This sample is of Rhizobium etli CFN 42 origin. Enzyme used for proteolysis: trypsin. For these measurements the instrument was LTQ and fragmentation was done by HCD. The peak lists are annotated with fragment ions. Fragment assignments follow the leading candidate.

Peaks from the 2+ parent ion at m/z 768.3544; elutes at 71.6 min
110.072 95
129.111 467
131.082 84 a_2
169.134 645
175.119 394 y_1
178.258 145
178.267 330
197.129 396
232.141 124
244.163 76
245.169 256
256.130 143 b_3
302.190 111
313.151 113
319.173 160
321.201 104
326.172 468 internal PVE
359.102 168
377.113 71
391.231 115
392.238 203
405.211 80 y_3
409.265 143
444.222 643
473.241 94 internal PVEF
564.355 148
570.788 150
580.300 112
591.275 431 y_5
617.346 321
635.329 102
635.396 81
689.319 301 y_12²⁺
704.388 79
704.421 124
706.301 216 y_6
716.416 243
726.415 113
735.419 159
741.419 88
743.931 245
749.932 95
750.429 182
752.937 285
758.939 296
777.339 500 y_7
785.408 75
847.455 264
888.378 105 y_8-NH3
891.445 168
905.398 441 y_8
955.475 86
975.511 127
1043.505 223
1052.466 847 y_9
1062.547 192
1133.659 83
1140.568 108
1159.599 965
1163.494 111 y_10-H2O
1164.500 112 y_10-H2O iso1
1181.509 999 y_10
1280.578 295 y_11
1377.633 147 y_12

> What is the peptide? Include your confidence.
SAPVEFQADGETER (firm)

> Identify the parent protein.
histidine kinase (phoR, Q2KCV9), residues 116 to 129.

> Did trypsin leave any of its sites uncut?
It has none.

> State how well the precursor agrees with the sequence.
The theoretical m/z is 768.3523, which gives an error of +2.8 ppm.